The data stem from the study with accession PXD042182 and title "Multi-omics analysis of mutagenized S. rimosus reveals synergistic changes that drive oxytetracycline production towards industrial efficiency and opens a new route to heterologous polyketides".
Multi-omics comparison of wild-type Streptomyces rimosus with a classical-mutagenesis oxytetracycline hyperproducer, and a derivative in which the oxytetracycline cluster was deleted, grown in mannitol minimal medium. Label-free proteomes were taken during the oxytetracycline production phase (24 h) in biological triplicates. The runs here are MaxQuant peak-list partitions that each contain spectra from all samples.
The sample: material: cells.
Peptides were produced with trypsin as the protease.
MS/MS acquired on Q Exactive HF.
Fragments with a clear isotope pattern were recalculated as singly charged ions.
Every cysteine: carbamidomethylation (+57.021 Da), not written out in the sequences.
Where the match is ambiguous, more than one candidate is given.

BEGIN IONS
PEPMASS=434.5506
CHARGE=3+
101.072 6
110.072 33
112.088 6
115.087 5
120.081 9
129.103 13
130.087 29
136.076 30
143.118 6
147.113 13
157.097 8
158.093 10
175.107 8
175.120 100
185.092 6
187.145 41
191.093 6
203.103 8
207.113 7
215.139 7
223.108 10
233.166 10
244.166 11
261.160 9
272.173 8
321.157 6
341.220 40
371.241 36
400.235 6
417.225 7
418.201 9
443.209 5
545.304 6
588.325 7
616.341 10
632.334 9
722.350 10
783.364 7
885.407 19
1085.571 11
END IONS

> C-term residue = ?
It is lysine (K).

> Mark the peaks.
y1 = 147.113, y2 = 244.166, y3 = 341.220, y6 = 722.350, y7 = 885.407, y7++ = 443.209, b2 = 203.103, y1-H2O = 129.103, y1-NH3 = 130.087, b2-H2O = 185.092, a2 = 175.107, immonium H = 110.072, immonium Y = 136.076

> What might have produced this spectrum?
TTTLYDEHPPK
Confidence: very high, 99%

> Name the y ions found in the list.
y1, y2, y3, y6 and y7.